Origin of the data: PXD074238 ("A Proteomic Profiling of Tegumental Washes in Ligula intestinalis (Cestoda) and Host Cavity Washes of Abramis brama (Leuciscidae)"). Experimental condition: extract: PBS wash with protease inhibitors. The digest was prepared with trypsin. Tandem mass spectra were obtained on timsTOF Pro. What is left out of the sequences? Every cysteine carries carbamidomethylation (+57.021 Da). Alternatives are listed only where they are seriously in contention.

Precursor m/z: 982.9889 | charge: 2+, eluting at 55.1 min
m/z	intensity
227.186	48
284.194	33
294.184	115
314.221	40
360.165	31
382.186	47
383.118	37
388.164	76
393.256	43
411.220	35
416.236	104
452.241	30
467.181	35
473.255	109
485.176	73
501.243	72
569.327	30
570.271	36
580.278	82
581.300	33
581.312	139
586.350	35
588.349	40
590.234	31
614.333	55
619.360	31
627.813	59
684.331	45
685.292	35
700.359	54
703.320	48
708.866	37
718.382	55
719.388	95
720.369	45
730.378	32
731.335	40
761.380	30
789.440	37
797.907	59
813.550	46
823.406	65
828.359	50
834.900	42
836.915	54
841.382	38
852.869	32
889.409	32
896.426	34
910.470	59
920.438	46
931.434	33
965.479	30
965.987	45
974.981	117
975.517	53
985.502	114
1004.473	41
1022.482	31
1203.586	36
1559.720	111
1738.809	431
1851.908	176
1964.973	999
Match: ILGCGLNSSTMLHGMVFK
Probability: 99%
Formula: C85H141N23O24S3
Calculated monoisotopic mass: 1963.9682 Da
Explained intensity: 50%
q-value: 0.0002
Measured neutral mass: 1963.963 Da
Marked peaks:
| m/z | ion |
|---|---|
| 294.18 | y2 |
| 393.26 | y3 |
| 581.31 | y5 |
| 718.38 | y6 |
| 761.38 | y14++ |
| 841.38 | y15++ |
| 1738.81 | y16 |
| 1851.91 | y17 |
| 284.19 | b3 |
| 501.24 | b5 |
| 614.33 | b6 |
| 684.33 | b13-NH3++ |
| 473.26 | a5 |
| 1964.97 | parent |
| 388.16 | internal LGCG |